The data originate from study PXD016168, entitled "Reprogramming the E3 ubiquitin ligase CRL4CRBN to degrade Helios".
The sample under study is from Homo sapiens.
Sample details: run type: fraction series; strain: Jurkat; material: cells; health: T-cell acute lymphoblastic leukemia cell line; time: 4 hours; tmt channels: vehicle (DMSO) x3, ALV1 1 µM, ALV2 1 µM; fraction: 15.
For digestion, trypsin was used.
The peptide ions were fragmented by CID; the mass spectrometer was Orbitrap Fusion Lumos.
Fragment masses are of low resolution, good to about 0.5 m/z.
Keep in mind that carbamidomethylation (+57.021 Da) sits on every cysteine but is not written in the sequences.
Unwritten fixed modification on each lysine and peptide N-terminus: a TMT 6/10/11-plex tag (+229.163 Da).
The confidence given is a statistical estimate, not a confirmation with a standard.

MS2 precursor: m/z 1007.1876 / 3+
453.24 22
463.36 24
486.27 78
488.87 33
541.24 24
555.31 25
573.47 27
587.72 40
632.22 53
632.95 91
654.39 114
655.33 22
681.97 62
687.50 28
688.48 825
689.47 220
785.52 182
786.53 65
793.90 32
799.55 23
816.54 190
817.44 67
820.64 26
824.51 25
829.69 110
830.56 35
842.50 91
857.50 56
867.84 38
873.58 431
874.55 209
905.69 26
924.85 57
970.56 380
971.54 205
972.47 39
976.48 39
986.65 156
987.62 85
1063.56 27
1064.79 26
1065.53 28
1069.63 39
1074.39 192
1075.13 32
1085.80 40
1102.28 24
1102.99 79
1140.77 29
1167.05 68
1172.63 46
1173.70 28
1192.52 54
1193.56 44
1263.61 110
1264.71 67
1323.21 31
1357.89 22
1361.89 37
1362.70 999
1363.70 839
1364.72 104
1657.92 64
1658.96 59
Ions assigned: 463.36 y2 | 688.48 y4 | 816.54 y5 | 873.58 y6 | 986.65 y7 | 1085.80 y8 | 1172.63 y9 | 1657.92 y14 | 829.69 y14++ | 976.48 b7 | 1063.56 b8 | 1192.52 b9 | 1263.61 b10 | 1362.70 b11 | 1074.39 b19++ | 573.47 y3-H2O | 799.55 y5-NH3 | 689.47 y4 isotope | 817.44 y5 isotope | 874.55 y6 isotope | 987.62 y7 isotope | 1173.70 y9 isotope | 1193.56 b9 isotope | 1264.71 b10 isotope | 1363.70 b11 isotope | 1658.96 y14 isotope
Candidates, best first:
* AEAM[+15.9949]QEASEAVPSGMLSVLGQPQSK, 99%
Calculated monoisotopic mass: 3018.5408 Da
Intensity explained: 68%
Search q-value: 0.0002
Organism: Homo sapiens
Residues whose order the peaks leave open: A1-A7, P12-L16, P22-Q23, S24-K25